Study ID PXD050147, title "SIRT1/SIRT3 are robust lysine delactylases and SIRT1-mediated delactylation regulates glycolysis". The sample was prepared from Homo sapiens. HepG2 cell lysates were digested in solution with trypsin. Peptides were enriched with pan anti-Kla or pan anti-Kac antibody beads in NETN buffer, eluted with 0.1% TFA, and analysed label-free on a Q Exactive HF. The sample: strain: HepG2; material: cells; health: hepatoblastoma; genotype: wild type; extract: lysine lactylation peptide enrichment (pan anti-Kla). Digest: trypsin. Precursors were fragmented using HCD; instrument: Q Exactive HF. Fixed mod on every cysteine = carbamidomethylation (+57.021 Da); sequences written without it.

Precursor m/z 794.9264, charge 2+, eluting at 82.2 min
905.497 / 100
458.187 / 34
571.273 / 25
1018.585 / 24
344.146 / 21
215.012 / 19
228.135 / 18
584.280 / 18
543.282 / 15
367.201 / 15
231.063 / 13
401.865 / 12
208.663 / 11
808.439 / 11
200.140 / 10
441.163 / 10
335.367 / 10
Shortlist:
1) DDINLLPSK[+72.0211]SSVTK (0.35)
2) anything else (0.65)
Neutral mass: 1587.838 Da
What each peak is: y8 = 905.497, b4 = 458.187, b5 = 571.273, y9 = 1018.585, b3 = 344.146, IN internal = 228.135, b2 = 231.063, y7 = 808.439, IN-CO internal = 200.140, b4-NH3 = 441.163